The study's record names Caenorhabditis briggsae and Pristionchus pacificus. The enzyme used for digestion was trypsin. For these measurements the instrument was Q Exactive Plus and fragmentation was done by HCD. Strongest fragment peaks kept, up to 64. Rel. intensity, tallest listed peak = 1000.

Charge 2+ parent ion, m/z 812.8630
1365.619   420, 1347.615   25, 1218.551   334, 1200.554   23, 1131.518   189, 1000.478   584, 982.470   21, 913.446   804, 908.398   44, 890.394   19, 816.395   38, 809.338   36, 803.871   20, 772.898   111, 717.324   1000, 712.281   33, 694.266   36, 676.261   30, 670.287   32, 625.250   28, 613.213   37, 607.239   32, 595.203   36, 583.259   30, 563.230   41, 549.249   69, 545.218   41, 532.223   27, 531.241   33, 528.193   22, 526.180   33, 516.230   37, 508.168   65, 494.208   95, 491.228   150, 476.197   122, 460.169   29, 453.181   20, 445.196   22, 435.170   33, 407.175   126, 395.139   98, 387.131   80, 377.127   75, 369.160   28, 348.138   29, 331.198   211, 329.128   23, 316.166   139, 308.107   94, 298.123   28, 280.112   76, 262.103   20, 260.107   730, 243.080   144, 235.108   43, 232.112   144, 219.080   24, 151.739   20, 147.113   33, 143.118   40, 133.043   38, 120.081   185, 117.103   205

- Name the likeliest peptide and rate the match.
  VC[Carbamidomethyl]FSMSPVPEC[Carbamidomethyl]PSK
Confidence: 99%

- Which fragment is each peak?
  120.081 [F immonium] | 133.043 [C(cam) immonium] | 147.113 [y1] | 219.080 [SM internal] | 232.112 [a2] | 235.108 [FS internal] | 260.107 [b2] | 280.112 [C[Carbamidomethyl]F-28 internal] | 308.107 [C[Carbamidomethyl]F internal] | 331.198 [y3] | 377.127 [C[Carbamidomethyl]FS-18 internal] | 387.131 [PEC[Carbamidomethyl] internal] | 395.139 [C[Carbamidomethyl]FS internal] | 407.175 [b3] | 453.181 [FSMS internal] | 476.197 [b4-18] | 491.228 [y4] | 494.208 [b4] | 526.180 [C[Carbamidomethyl]FSM internal] | 583.259 [PVPEC[Carbamidomethyl] internal] | 607.239 [b5-18] | 625.250 [b5] | 694.266 [b6-18] | 712.281 [b6] | 717.324 [y6] | 809.338 [b7] | 816.395 [y7] | 890.394 [b8-18] | 908.398 [b8] | 913.446 [y8] | 982.470 [y9-18] | 1000.478 [y9] | 1131.518 [y10] | 1218.551 [y11] | 1347.615 [y12-18] | 1365.619 [y12]

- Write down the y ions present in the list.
  y1, y3, y4, y6, y7, y8, y9, y10, y11 and y12.

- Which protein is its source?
  Vit-6 (WBGene00278499, A0A2A6BXK3, Pristionchus pacificus), residues 1648 to 1661; the same sequence is also encoded elsewhere (other genes: 1).

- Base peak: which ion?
  The peak at m/z 717.324 is the ion y6, which here means the last 6 residues (PECPSK), charge 1+.

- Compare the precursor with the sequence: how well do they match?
  The expected m/z is 812.8620, making the error +1.2 ppm.